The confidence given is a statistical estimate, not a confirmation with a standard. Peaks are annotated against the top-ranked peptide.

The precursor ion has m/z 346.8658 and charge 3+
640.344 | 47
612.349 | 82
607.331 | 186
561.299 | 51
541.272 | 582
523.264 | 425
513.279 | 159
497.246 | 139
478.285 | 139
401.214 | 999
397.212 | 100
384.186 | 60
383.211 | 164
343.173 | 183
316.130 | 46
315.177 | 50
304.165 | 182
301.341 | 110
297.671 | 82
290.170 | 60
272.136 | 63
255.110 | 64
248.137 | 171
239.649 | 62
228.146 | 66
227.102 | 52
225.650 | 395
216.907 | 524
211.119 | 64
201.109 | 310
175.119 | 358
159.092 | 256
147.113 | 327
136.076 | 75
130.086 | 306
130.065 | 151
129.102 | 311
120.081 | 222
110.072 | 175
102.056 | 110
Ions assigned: 147.113 (y_1 +K) | 561.299 (y_4 +EWV) | 228.146 (b_2 +AR) | 478.285 (b_4 +LH) | 239.649 (b_4++) | 607.331 (b_5 +E) | 304.165 (b_5++) | 397.212 (b_6++ +W) | 129.102 (y_1-H2O) | 130.086 (y_1-NH3) | 211.119 (b_2-NH3) | 102.056 (immonium E) | 110.072 (immonium H) | 159.092 (immonium W)
Potential peptides:
1) ARLHEWVK, probability 99%
Mass error: -1.4 ppm; Cleavages seen: 5 of 7; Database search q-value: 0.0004; Protein match: Constitutive coactivator of PPAR-gamma-like protein 1 (FAM120A, Q6A0A9); Species: Mus musculus; Order not shown by the fragments: A1-R2, L3-H4

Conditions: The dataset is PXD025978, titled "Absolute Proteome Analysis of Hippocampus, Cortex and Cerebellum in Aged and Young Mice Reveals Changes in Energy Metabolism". The sample under study is from Mus musculus. Conditions of this sample: strain: C57BL/10J; extract: SDS lysate, MED FASP LysC and trypsin digest. Digestion was done with trypsin. MS2 spectra: HCD, acquired on Q Exactive HF.